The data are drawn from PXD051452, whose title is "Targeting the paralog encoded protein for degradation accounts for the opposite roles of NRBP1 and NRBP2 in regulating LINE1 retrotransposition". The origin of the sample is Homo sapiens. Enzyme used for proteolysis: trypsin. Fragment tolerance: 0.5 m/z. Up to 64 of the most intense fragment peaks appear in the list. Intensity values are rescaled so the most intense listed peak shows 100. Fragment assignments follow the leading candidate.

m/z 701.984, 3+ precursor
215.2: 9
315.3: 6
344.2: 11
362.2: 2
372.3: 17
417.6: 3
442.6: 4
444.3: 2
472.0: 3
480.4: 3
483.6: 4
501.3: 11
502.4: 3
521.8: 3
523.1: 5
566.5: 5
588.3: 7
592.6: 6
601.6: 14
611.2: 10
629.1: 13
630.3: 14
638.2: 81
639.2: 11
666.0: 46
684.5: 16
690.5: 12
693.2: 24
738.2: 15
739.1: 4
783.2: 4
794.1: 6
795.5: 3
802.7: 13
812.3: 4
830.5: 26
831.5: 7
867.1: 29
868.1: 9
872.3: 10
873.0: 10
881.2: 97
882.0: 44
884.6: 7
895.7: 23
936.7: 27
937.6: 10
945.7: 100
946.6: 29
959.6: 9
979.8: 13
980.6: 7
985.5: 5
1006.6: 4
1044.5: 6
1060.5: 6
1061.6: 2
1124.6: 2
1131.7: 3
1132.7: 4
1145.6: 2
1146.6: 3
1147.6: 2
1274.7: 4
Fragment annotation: 945.7 = y17(2+), 881.2 = y16(2+), 638.2 = b11(2+), 867.1 = b15(2+), 936.7 = y17-18(2+), 830.5 = y8, 895.7 = b16(2+), 372.3 = y4, 738.2 = b13(2+), 630.3 = y6, 979.8 = b18(2+), 802.7 = b14(2+), 501.3 = y5, 344.2 = b3, 611.2 = y11(2+), 959.6 = y9, 215.2 = b2, 831.5 = y8 isotope, 884.6 = b8, 1044.5 = b9, 315.3 = y3, 1060.5 = y10, 812.3 = y8-18, 783.2 = y14(2+), 502.4 = y5 isotope, 480.4 = y9(2+), 521.8 = y10-18(2+), 1145.6 = b10, 1061.6 = y10 isotope
Putative peptide: AE(me)EPVKSEC(cam)TEEAEEGPAK, 85%
Elemental formula: C86H138N22O37S
Monoisotopic mass: 2102.9314 Da
Explained intensity: 63%
Observed mass: 2102.930 Da